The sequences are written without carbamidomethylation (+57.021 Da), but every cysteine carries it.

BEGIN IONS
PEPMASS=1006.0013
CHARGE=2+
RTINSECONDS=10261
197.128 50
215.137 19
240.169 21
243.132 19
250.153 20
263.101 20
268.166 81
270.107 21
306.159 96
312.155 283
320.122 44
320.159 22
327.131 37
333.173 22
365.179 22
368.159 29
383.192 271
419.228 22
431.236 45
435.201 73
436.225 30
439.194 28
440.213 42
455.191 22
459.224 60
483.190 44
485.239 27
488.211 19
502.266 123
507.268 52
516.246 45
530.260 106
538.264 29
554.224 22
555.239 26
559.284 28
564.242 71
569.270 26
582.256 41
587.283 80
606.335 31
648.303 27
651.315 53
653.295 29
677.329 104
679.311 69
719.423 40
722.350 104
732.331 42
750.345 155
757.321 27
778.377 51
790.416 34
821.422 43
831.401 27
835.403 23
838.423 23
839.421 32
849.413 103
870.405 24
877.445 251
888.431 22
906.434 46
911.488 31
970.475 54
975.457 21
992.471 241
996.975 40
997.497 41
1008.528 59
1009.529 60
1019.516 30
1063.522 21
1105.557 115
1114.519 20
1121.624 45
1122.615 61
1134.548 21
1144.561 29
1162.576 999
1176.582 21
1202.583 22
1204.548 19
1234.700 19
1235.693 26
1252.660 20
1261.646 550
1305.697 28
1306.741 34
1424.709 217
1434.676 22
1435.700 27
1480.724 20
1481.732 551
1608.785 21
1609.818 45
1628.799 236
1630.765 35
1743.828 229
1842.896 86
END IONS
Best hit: APVDFGYVGIDSILEQ(deam)MR
Posterior probability: 0.99
Other candidates: none
Modified residues: deamidation on Q16 | Molecular formula: C90H139N21O29S | Theoretical neutral mass: 2009.9768 Da | Intensity explained: 79% | Protein match: Septin-9 (SEPTIN9, Q9UHD8) | Protein positions: 272-289 | Protein's organism: Homo sapiens
Peaks accounted for:
1162.576,y10
1481.732,y13
1261.646,y11
312.155,internal-PVD
383.192,b4
877.445,y7
992.471,y8
1628.799,y14
1743.828,y15
1424.709,y12
750.345,b7
502.266,a5
1105.557,y9
530.260,b5
677.329,y5
722.350,a7
849.413,b8
306.159,y2
1842.896,y16
268.166,b3
587.283,b6
435.201,y3
564.242,y4
679.311,internal-PVDFGY
459.224,internal-PVDF
970.475,y17^2
197.128,internal-PV
906.434,b9
516.246,internal-PVDFG
320.122,internal-DFG
483.190,internal-DFGY
821.422,a8
732.331,b7-H2O
790.416,y6
1019.516,b10
368.159,internal-FGY
1144.561,y10-H2O
559.284,a6
831.401,b8-H2O
569.270,b6-H2O
320.159,internal-GYV
888.431,b9-H2O
365.179,b4-H2O
1134.548,b11
240.169,a3
263.101,internal-DF
250.153,b3-H2O
243.132,internal-LE
215.137,internal-LE-CO

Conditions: The sample derives from Homo sapiens. Conditions of this sample: run type: fraction series; material: cell lysate tryptic digest; method: 2D SCX-RP UHPLC-MS/MS, long gradients; fraction: SCX 20 mM salt step. The protease here was trypsin. The spectra were recorded with HCD fragmentation.